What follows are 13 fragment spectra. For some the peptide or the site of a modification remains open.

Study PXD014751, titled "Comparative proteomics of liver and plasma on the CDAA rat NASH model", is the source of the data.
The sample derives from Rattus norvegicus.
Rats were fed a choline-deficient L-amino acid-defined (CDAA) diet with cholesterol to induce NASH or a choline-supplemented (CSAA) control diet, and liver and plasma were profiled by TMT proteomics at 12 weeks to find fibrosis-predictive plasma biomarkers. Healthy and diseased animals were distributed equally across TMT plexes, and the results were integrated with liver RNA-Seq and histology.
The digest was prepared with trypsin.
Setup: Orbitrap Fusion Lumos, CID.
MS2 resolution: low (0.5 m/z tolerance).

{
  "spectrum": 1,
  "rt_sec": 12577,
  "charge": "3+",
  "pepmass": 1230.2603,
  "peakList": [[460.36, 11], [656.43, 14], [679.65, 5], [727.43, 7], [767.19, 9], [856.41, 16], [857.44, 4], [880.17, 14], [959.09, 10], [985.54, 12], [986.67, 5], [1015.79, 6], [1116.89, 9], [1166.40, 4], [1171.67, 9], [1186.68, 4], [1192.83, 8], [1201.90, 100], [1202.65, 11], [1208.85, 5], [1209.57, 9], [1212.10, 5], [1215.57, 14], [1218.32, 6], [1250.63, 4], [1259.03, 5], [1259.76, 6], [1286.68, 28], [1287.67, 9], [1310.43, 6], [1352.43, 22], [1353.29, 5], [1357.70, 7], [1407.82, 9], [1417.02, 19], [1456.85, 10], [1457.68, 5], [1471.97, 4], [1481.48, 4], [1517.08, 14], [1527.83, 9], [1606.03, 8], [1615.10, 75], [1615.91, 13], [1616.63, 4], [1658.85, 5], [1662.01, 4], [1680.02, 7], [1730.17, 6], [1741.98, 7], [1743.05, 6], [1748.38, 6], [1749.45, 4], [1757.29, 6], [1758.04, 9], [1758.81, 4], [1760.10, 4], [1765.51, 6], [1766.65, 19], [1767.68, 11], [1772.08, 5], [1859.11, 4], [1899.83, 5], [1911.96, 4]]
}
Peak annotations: y(21)(2+) = 1201.90, y(29)(2+) = 1615.10, b(10) = 1286.68, y(24)(2+) = 1352.43, y(25)(2+) = 1417.02, b(6) = 856.41, y(27)(2+) = 1517.08, b(4) = 656.43, y(14)(2+) = 880.17, b(7) = 985.54, b(2) = 460.36, y(16)(2+) = 959.09, b(12) = 1456.85, y(12)(2+) = 767.19, y(19)(2+) = 1116.89, y(25)-H2O(2+) = 1407.82, b(9) = 1171.67, b(13) = 1527.83, b(10) iso1 = 1287.67, y(29)-H2O(2+) = 1606.03, y(21)-H2O(2+) = 1192.83, y(14)-NH3 = 1741.98, b(11) = 1357.70, b(5) = 727.43, y(14)-NH3 iso1 = 1743.05, b(30)(2+) = 1757.29, b(30)-H2O(2+) = 1748.38, y(17)(2+) = 1015.79, b(14) = 1658.85, b(7) iso1 = 986.67, b(12) iso1 = 1457.68, b(15) = 1772.08, b(6) iso1 = 857.44, b(17)-H2O = 1911.96, b(16) = 1859.11, y(13) = 1662.01, y(20)(2+) = 1166.40, y(26)(2+) = 1481.48
Likeliest peptide: (+229.16)-TEPVAEEGEDAVAMLSAPETLTEEEQEELRR with an M+1 precursor, 0.95; or (+229.16)-TEPVAEEGEDAVAMLSAPETLTEEEQ(+0.98)EELRR, 0.05
A deamidated peptide is hard to tell from a heavier isotope of the unmodified one.
Modifications: a TMT 6/10/11-plex tag on the N-terminus; Bond coverage: 17 of 30

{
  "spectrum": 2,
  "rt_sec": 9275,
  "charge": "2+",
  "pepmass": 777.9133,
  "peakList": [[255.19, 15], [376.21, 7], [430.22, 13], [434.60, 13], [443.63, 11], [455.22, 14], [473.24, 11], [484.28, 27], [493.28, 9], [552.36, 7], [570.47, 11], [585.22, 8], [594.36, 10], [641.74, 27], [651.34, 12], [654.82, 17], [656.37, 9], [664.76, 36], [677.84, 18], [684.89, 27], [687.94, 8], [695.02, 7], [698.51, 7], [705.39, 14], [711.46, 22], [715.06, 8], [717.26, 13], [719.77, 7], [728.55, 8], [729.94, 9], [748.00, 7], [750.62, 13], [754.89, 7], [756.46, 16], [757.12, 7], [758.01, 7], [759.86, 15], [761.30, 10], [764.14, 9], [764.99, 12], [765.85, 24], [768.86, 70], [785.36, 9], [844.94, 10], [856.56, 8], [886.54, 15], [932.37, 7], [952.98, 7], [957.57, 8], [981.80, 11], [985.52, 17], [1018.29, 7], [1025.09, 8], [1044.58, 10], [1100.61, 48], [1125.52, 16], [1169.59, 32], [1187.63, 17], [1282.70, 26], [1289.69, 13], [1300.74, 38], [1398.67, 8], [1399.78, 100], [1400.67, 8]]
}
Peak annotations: b(11) = 1399.78, p-H2O(2+) = 768.86, b(8) = 1100.61, b(10) = 1300.74, b(9)-H2O = 1169.59, b(10)-H2O = 1282.70, b(9) = 1187.63, b(7) = 985.52, y(10) = 1125.52, y(2) = 255.19, b(6) = 886.54, y(4) = 455.22, b(2) = 430.22, y(6)-H2O = 651.34, y(5) = 570.47, b(4) = 656.37, b(5) = 785.36, b(11) iso1 = 1400.67, a(7) = 957.57, y(5)-H2O = 552.36
Likeliest peptide: (+229.16)-SLPEETVDSIVH, 0.99
Modifications: a TMT 6/10/11-plex tag on the N-terminus; Precursor error: -1.3 ppm; Bond coverage: 9 of 11; Peptide ends: one end was not made by the enzyme

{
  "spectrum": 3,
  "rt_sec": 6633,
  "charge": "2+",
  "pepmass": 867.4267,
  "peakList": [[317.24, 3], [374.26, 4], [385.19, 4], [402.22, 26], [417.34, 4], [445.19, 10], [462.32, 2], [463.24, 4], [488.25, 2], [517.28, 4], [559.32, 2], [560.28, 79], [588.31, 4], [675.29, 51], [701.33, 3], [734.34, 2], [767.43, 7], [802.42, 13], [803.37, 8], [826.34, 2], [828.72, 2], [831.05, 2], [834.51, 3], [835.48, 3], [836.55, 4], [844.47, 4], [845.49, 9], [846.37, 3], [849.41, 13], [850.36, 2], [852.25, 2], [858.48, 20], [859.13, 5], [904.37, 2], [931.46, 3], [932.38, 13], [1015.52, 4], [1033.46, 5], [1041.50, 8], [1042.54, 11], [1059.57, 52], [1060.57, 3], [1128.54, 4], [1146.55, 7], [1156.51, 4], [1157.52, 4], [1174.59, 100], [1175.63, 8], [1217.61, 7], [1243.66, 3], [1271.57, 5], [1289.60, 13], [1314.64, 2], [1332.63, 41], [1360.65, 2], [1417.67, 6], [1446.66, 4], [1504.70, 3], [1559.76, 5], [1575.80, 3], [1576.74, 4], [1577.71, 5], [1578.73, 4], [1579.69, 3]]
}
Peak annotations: y(10) = 1174.59, b(4) = 560.28, y(9) = 1059.57, b(5) = 675.29, b(11) = 1332.63, y(3) = 402.22, p-H2O(2+) = 858.48, b(7) = 932.38, y(11) = 1289.60, y(7) = 802.42, y(9)-NH3 = 1042.54, b(3) = 445.19, y(10) iso1 = 1175.63, y(9)-H2O = 1041.50, b(6) = 803.37, b(9) = 1146.55, b(10) = 1217.61, y(13) = 1417.67, b(13) = 1559.76, b(8) = 1033.46, y(11)-H2O = 1271.57, a(3) = 417.34, b(9)-H2O = 1128.54, y(10)-NH3 = 1157.52, b(12) = 1446.66, y(4) = 517.28, b(8)-H2O = 1015.52, y(5) = 588.31, y(3)-NH3 = 385.19, y(10)-H2O = 1156.51, b(2) = 374.26, y(6) = 701.33, b(1) = 317.24, y(9) iso1 = 1060.57, y(8) = 931.46, b(11)-H2O = 1314.64, y(12) = 1360.65, a(7) = 904.37
Likeliest peptide: (+229.16)-SGAN(+0.98)DQETLADNIR, 0.99
Modifications: a TMT 6/10/11-plex tag on the N-terminus and deamidation on N4; Precursor error: -2.4 ppm; Bond coverage: 13 of 13

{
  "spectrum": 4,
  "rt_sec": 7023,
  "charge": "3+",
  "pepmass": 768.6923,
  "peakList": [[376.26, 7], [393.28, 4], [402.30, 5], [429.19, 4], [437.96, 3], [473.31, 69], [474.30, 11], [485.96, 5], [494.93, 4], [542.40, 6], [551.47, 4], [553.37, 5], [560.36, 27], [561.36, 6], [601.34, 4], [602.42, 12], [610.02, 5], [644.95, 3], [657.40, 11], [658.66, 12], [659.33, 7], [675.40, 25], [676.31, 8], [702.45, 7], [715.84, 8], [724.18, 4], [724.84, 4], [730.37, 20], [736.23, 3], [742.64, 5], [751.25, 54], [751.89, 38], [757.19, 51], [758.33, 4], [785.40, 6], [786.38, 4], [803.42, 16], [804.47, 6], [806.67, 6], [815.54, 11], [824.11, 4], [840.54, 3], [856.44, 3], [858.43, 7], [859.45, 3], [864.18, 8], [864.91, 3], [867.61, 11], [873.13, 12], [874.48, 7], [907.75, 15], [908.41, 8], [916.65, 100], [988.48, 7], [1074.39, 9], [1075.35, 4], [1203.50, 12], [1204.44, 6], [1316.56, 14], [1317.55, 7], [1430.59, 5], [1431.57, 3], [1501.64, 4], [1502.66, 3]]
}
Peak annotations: b(15)(2+) = 916.65, y(2) = 473.31, b(12)(2+) = 751.25, b(5) = 757.19, y(3) = 560.36, y(4) = 675.40, y(5) = 803.42, b(10) = 1316.56, b(10)(2+) = 658.66, b(9) = 1203.50, b(9)(2+) = 602.42, b(14)(2+) = 873.13, y(2) iso1 = 474.30, b(13)(2+) = 815.54, b(15)-H3PO4(2+) = 867.61, y(4)-H2O = 657.40, b(8) = 1074.39, y(4) iso1 = 676.31, y(7) = 988.48, y(1) = 376.26, b(12)-H3PO4(2+) = 702.45, b(6) = 858.43, b(10) iso1 = 1317.55, b(5)-H3PO4 = 659.33, y(6) = 874.48, b(9) iso1 = 1204.44, y(5)-H2O = 785.40, y(3) iso1 = 561.36, y(5) iso1 = 804.47, b(11) = 1430.59, y(5)(2+) = 402.30, b(9)-H3PO4(2+) = 553.37, b(12) = 1501.64, y(7)(2+) = 494.93, y(8)(2+) = 551.47, b(8) iso1 = 1075.35, b(5) iso1 = 758.33, b(6) iso1 = 859.45, b(12) iso1 = 1502.66, y(6)-H2O = 856.44, b(11) iso1 = 1431.57
Likeliest peptide: (+229.16)-SAS(+79.97)SDTSEELNAQDSPK(+229.16), 0.45; or (+229.16)-SASS(+79.97)DTSEELNAQDSPK(+229.16), 0.35; or (+229.16)-S(+79.97)ASSDTSEELNAQDSPK(+229.16), 0.10
These differ only in where the modification sits.

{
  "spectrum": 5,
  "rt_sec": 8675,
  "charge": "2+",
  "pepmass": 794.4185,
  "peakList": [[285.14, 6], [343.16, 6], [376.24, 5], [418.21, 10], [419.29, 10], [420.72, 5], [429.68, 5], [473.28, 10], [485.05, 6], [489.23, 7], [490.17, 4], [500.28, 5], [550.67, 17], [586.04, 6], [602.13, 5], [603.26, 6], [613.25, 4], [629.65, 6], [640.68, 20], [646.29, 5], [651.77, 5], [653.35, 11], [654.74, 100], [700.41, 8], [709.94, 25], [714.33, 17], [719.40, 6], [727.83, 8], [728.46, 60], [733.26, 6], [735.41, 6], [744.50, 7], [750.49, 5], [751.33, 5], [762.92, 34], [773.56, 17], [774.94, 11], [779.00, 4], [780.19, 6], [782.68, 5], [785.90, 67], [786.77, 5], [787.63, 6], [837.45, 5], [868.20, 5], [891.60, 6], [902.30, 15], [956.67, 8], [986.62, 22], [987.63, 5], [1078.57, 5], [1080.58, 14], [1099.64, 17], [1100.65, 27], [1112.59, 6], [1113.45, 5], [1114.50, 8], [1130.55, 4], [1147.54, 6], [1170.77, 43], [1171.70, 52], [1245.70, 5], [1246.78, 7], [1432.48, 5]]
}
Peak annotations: b(11)(2+) = 654.74, p-H2O(2+) = 785.90, b(10) = 1170.77, b(8) = 986.62, b(9) = 1099.64, y(3) = 418.21, b(5) = 700.41, y(4) = 489.23, b(1) = 343.16, y(12) = 1245.70, b(8) iso1 = 987.63
Likeliest peptide: (+229.16)-IVGSNASQLAHFD, 0.99
Modifications: a TMT 6/10/11-plex tag on the N-terminus; Precursor error: -2.0 ppm; Bond coverage: 6 of 12; Peptide ends: one end was not made by the enzyme

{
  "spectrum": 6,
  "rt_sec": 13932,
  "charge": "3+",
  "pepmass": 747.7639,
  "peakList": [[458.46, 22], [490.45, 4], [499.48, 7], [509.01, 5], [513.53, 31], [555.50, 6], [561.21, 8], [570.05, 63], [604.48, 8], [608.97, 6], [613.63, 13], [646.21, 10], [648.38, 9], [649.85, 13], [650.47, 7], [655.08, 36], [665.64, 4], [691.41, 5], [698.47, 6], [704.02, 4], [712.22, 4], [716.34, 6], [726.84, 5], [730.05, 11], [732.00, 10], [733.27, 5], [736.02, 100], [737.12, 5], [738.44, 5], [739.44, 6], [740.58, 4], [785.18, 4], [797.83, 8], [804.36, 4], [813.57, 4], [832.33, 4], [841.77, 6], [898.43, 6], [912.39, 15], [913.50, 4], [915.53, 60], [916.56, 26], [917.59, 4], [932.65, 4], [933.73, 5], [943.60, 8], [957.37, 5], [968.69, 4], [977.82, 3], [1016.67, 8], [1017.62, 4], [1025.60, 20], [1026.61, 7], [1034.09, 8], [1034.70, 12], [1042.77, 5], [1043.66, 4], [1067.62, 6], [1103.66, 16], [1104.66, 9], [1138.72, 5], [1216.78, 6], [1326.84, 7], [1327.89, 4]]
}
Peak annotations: b(9)(2+) = 570.05, y(8) = 915.53, b(11)-H2O(2+) = 655.08, b(8)(2+) = 513.53, y(8) iso1 = 916.56, y(8)(2+) = 458.46, b(8) = 1025.60, y(10) = 1103.66, b(10)(2+) = 613.63, y(5) = 648.38, y(10) iso1 = 1104.66, b(14)(2+) = 797.83, y(9) = 1016.67, b(18)(2+) = 1034.09, b(11) = 1326.84, b(8) iso1 = 1026.61, y(11)(2+) = 608.97, y(11) = 1216.78, b(3) = 555.50, b(9) = 1138.72, y(9)(2+) = 509.01, y(9) iso1 = 1017.62, b(11) iso1 = 1327.89, y(12)(2+) = 665.64
Likeliest peptide: (+229.16)-LVIGQN(+0.98)GILSTPAVSC(+57.02)IIR, 0.95
Modifications: a TMT 6/10/11-plex tag on the N-terminus, deamidation on N6 and carbamidomethylation on C16; Precursor error: -3.0 ppm; Bond coverage: 8 of 18

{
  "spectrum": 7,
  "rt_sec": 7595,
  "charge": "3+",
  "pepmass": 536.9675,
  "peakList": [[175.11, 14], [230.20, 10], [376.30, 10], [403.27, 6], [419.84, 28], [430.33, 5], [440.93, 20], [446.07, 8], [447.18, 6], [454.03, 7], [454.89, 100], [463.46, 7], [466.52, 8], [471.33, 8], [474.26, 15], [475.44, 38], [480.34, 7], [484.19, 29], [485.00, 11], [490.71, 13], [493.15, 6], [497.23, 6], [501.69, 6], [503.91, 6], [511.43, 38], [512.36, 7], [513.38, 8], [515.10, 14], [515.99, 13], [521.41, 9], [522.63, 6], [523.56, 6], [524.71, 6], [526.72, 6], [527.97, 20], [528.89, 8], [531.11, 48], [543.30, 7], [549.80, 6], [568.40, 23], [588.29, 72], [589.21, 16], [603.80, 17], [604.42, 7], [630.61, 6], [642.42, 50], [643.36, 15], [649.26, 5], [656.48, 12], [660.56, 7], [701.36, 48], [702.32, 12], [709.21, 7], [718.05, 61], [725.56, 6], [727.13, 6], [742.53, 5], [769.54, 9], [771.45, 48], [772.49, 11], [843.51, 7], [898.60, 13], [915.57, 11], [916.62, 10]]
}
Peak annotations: b(6)(2+) = 454.89, y(5) = 588.29, b(11)(2+) = 718.05, b(4) = 642.42, y(6) = 701.36, p-H2O(3+) = 531.11, b(5) = 771.45, y(8)-H2O(2+) = 475.44, b(7)(2+) = 511.43, y(8)(2+) = 484.19, y(7)(2+) = 419.84, b(8)(2+) = 568.40, b(9)(2+) = 603.80, y(5) iso1 = 589.21, y(4) = 474.26, b(4) iso1 = 643.36, y(1) = 175.11, y(6) iso1 = 702.32, b(5) iso1 = 772.49, b(3) = 513.38, b(10)(2+) = 660.56, y(3) = 403.27
Likeliest peptide: (+229.16)-IGLEEHLNALDR, 0.99
Modifications: a TMT 6/10/11-plex tag on the N-terminus; Precursor error: -1.7 ppm; Bond coverage: 9 of 11; Peptide ends: one end was not made by the enzyme

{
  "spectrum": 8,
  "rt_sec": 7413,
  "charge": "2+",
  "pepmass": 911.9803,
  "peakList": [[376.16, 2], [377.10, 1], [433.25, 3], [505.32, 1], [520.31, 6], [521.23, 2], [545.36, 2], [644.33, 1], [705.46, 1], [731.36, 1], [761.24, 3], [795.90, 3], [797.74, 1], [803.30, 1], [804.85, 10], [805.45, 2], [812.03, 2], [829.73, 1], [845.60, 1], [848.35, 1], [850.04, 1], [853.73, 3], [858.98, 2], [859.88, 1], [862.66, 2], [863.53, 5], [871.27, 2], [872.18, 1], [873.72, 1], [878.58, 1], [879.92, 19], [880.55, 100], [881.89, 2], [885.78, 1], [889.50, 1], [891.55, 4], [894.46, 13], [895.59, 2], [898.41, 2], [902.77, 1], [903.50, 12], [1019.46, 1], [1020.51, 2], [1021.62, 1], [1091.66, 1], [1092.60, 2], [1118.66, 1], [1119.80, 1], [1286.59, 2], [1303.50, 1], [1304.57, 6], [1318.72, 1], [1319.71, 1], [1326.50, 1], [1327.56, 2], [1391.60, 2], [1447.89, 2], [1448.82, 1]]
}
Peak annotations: y(5) = 804.85, a(7) = 862.66, y(1) = 376.16, b(12) = 1447.89, y(7) = 1020.51, b(12) iso1 = 1448.82, y(7) iso1 = 1021.62
Likeliest peptide: (+229.16)-M(+15.99)GANIASEVAEEK(+229.16), 0.75

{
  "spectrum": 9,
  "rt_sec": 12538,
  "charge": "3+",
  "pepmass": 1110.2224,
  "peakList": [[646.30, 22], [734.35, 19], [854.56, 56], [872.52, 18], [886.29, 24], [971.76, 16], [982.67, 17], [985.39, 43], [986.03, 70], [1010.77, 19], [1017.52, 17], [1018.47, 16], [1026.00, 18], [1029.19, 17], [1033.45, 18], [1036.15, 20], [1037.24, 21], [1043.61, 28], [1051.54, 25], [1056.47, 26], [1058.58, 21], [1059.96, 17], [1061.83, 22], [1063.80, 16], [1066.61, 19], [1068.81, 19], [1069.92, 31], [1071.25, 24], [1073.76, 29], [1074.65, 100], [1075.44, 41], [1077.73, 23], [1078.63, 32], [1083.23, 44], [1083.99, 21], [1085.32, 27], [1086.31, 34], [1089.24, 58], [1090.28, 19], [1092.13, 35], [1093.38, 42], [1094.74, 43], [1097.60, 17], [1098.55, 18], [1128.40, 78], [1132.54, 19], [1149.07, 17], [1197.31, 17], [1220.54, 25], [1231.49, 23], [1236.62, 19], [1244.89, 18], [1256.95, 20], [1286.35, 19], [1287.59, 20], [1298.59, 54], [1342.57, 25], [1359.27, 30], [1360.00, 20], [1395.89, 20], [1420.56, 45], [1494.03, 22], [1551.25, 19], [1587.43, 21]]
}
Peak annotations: b(8) = 1074.65, y(17)(2+) = 1128.40, y(12)(2+) = 854.56, b(19)(2+) = 1298.59, b(21)(2+) = 1420.56, y(14)(2+) = 985.39, y(21)(2+) or b(11)-NH3 = 1342.57, b(4) = 646.30, y(24)(2+) = 1494.03, y(6) = 734.35, b(6) = 872.52, b(10) = 1244.89
Likeliest peptide: (+229.16)-ITSDLLSN(+0.98)GIDVYPQK(+229.16)EFDEDAEDR, 0.35

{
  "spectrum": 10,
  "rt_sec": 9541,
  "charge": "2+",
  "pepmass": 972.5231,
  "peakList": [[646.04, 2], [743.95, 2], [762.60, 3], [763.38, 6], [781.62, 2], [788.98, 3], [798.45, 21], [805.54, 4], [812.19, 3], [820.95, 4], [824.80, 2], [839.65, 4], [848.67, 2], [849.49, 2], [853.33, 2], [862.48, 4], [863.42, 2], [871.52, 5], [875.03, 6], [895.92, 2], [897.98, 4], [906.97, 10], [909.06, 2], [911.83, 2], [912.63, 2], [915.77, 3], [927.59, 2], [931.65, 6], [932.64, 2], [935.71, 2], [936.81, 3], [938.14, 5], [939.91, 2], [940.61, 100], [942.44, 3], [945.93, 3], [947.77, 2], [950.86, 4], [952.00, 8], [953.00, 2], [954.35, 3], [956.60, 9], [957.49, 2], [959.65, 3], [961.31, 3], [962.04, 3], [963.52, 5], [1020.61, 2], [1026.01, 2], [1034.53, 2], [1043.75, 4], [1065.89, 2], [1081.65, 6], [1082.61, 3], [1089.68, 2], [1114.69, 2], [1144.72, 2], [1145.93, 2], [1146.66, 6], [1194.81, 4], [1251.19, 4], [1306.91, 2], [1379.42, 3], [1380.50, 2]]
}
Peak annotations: a(7) = 940.61, b(5) = 798.45, b(16)(2+) = 906.97, b(8) = 1081.65, y(12) = 1146.66, b(9) = 1194.81, b(8) iso1 = 1082.61, y(11) = 1089.68
Likeliest peptide: (+229.16)-AERPDGLILGM(+15.99)GGQTAL, 0.75

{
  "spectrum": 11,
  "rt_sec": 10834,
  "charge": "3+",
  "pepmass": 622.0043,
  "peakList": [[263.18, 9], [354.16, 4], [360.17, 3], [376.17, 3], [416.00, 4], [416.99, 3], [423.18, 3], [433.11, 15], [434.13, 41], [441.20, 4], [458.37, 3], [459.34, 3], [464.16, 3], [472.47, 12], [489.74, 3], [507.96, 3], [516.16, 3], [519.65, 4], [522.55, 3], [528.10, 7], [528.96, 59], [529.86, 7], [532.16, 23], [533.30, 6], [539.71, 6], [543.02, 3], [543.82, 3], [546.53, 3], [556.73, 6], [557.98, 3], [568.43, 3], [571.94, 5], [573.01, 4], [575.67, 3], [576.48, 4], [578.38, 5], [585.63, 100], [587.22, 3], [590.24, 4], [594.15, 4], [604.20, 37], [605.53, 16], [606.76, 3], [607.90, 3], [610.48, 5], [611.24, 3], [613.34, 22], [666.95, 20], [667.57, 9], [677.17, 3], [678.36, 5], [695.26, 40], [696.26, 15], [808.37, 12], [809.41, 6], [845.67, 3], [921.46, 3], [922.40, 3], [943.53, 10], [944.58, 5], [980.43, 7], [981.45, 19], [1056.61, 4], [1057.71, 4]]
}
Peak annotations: b(9)(2+) = 585.63, b(8)(2+) = 528.96, y(6) = 695.26, y(5) = 532.16, b(10)(2+) = 666.95, y(6) iso1 = 696.26, y(7) = 808.37, b(7)(2+) = 472.47, b(7) = 943.53, y(7) iso1 = 809.41, y(5) iso1 = 533.30, b(7) iso1 = 944.58, b(8) = 1056.61, y(3) = 360.17, y(8) = 921.46
Likeliest peptide: (+229.16)-ALETEGLLLYN(+0.98)GNAR, 0.85
Modifications: a TMT 6/10/11-plex tag on the N-terminus and deamidation on N11; Precursor error: -1.6 ppm; Bond coverage: 5 of 14

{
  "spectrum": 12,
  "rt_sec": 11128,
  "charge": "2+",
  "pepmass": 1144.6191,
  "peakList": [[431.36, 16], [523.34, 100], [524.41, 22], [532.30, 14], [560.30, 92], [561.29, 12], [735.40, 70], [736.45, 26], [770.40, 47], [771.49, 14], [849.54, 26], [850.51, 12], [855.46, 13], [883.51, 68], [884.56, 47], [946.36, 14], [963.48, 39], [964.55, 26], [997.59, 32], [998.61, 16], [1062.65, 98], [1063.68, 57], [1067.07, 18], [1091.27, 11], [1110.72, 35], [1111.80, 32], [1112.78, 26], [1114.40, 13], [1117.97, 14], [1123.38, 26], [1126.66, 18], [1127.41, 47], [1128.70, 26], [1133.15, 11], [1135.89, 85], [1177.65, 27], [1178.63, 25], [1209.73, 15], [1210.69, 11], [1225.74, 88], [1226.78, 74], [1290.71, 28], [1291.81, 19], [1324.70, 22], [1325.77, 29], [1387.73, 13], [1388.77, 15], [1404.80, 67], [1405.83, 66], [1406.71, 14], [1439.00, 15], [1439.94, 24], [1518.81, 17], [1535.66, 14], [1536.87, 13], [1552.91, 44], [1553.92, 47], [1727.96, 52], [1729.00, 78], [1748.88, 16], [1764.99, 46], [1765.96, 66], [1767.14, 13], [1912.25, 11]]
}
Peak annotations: y(2) = 523.34, y(7) = 1062.65, b(3) = 560.30, b(9) = 1225.74, b(9) iso1 = 1226.78, y(4) = 735.40, b(6) = 883.51, y(10) = 1404.80, y(10) iso1 = 1405.83, y(7) iso1 = 1063.68, y(13) = 1727.96, b(5) = 770.40, b(6) iso1 = 884.56, b(12) iso1 = 1553.92, b(14) = 1764.99, b(12) = 1552.91, y(6) = 963.48, b(8) = 1110.72, b(7) = 997.59, y(9) = 1290.71, y(8) = 1177.65, y(6) iso1 = 964.55, y(4) iso1 = 736.45, y(5) = 849.54, y(2) iso1 = 524.41, b(10) = 1324.70, y(9) iso1 = 1291.81, b(7) iso1 = 998.61, b(2) = 431.36, a(3) = 532.30, b(5) iso1 = 771.49, y(10)-NH3 = 1387.73, a(6) or y(13)-H2O(2+) = 855.46, b(3) iso1 = 561.29, y(5) iso1 = 850.51
Likeliest peptide: (+229.16)-NSEPLINLDVNNPDFK(+229.16) with an M+1 precursor, 0.98
Modifications: a TMT 6/10/11-plex tag on the N-terminus and a TMT 6/10/11-plex tag on K16; Bond coverage: 11 of 15

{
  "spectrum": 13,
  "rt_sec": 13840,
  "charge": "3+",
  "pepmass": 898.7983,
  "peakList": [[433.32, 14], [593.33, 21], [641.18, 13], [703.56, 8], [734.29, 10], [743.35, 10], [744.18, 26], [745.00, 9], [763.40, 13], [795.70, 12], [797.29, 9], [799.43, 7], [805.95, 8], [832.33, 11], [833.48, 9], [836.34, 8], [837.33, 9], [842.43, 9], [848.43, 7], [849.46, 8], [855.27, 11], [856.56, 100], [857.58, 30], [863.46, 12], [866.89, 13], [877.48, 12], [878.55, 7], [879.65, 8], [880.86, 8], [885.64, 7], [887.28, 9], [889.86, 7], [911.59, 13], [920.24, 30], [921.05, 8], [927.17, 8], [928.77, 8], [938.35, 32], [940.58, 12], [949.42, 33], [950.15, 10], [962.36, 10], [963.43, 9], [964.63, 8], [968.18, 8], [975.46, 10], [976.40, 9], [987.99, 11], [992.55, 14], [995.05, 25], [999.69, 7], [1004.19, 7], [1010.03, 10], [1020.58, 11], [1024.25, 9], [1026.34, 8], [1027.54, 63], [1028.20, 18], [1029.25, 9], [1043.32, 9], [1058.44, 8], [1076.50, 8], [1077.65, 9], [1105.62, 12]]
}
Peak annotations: b(6) = 856.56, y(14)(2+) = 920.24, b(6) iso1 = 857.58, b(16)(2+) = 995.05, y(3) = 593.33, y(7) = 992.55, y(2) = 433.32, y(5) = 763.40, y(6) = 877.48, y(8) = 1105.62, b(12)(2+) = 795.70, y(7)-NH3 = 975.46, y(6) iso1 = 878.55
Likeliest peptide: (+229.16)-ASELLIPDDC(+57.02)FVLDNGLC(+57.02)GK(+229.16), 0.90
Modifications: a TMT 6/10/11-plex tag on the N-terminus, carbamidomethylation on C10, carbamidomethylation on C18 and a TMT 6/10/11-plex tag on K20; Precursor error: -2.9 ppm; Bond coverage: 8 of 19; Peptide ends: one end was not made by the enzyme